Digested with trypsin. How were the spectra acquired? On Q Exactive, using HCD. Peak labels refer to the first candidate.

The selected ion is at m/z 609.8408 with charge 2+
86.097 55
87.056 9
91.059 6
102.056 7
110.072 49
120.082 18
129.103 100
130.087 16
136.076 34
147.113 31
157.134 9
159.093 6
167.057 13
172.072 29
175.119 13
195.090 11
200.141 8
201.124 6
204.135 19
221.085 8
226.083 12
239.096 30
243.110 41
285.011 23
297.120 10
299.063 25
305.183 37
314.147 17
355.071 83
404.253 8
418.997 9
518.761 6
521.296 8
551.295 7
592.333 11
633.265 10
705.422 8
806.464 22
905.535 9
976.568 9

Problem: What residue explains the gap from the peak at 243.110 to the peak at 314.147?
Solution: The peaks are 71.037 apart, matching alanine (A) with residue mass 71.037.

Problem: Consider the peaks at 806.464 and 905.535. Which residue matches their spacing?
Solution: Taking the difference yields 99.071, in agreement with valine (V), residue mass 99.068.

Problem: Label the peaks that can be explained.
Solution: 147.113 -> y1 +K, 521.296 -> y5, 592.333 -> y6 +A, 705.422 -> y7 +I, 806.464 -> y8 +T, 905.535 -> y9 +V, 976.568 -> y10 +A, 172.072 -> b2 +NG, 243.110 -> b3 +A, 314.147 -> b4 +A, 129.103 -> y1-H2O, 130.087 -> y1-NH3, 226.083 -> b3-NH3, 297.120 -> b4-NH3, 87.056 -> a1, 86.097 -> imm L/I

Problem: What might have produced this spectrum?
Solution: NGAAVTIASSSLK, probability 0.99

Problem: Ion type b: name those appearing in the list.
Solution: b2, b3 and b4.

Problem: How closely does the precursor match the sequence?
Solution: The theoretical m/z is 609.8381, which gives an error of +4.5 ppm.